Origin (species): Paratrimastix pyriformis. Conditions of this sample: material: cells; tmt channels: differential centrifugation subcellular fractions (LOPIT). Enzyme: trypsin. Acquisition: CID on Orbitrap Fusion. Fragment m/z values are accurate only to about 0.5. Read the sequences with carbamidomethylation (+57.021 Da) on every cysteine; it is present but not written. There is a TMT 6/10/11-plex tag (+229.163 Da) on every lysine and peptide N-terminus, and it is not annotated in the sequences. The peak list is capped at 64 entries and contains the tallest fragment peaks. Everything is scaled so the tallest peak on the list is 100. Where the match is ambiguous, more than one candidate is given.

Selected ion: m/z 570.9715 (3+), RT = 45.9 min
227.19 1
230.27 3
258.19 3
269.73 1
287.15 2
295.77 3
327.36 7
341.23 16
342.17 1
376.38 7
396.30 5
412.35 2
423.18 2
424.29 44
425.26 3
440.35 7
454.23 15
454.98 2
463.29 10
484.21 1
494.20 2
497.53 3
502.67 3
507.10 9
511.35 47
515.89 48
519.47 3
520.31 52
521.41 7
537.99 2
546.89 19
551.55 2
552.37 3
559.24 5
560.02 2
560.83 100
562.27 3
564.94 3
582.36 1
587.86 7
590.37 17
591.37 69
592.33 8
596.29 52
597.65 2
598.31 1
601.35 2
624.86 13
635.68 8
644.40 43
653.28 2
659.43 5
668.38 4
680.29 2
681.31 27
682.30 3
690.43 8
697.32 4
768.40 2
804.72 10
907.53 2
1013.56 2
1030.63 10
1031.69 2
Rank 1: GHPCPENVAGSK (prob. 99%)
Modifications: only the fixed ones; Elemental formula: C67[13C]8H121N19[15N]2O22S; Intensity explained: 79%; Backbone bonds with an ion: 9 of 11; Organism: Paratrimastix pyriformis; Observed mass: 1709.893 Da; Order taken from the database: P3-C4, P5-E6
Fragment annotation:
227.19 1 unassigned
230.27 3 unassigned
258.19 3 unassigned
269.73 1 unassigned
287.15 2 b(1)
295.77 3 unassigned
327.36 7 unassigned
341.23 16 b(4)^2
342.17 1 unassigned
376.38 7 y(1)
396.30 5 a(2)
412.35 2 unassigned
423.18 2 unassigned
424.29 44 b(2)
425.26 3 b(2) M+1
440.35 7 unassigned
454.23 15 b(6)^2
454.98 2 unassigned
463.29 10 y(2)
484.21 1 unassigned
494.20 2 unassigned
497.53 3 unassigned
502.67 3 unassigned
507.10 9 y(8)-18^2 or y(8)-17^2
511.35 47 b(7)^2
515.89 48 y(8)^2
519.47 3 unassigned
520.31 52 y(3)
521.41 7 unassigned
537.99 2 unassigned
546.89 19 unassigned
551.55 2 unassigned
552.37 3 unassigned
559.24 5 unassigned
560.02 2 unassigned
560.83 100 b(8)^2
562.27 3 unassigned
564.94 3 unassigned
582.36 1 unassigned
587.86 7 unassigned
590.37 17 unassigned
591.37 69 y(4)
592.33 8 y(4) M+1
596.29 52 b(9)^2 or y(9)^2
597.65 2 unassigned
598.31 1 unassigned
601.35 2 unassigned
624.86 13 b(10)^2
635.68 8 unassigned
644.40 43 y(10)^2
653.28 2 unassigned
659.43 5 unassigned
668.38 4 b(11)^2
680.29 2 unassigned
681.31 27 b(4)
682.30 3 b(4) M+1
690.43 8 y(5)
697.32 4 unassigned
768.40 2 unassigned
804.72 10 unassigned
907.53 2 b(6)
1013.56 2 unassigned
1030.63 10 y(8)
1031.69 2 y(8) M+1